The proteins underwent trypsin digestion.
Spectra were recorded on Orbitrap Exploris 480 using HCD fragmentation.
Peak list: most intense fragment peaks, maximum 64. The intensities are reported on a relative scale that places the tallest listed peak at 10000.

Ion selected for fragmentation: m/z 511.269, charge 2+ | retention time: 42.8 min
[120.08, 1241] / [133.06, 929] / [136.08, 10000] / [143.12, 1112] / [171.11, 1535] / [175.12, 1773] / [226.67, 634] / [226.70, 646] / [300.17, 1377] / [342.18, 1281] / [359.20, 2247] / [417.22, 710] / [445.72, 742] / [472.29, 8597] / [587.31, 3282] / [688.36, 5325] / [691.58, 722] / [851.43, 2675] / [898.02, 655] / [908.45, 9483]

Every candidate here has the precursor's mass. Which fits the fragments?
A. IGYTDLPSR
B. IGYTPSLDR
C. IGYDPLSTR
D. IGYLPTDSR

Option: A; peptide: IGYTDLPSR.

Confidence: 99%
Ions assigned:
136.08	Imm-Y
143.12	a2
171.11	b2
175.12	y1
342.18	y3-NH3
359.20	y3
417.22	b4-H2O
445.72	y8-H2O²⁺
472.29	y4
587.31	y5
688.36	y6
851.43	y7
908.45	y8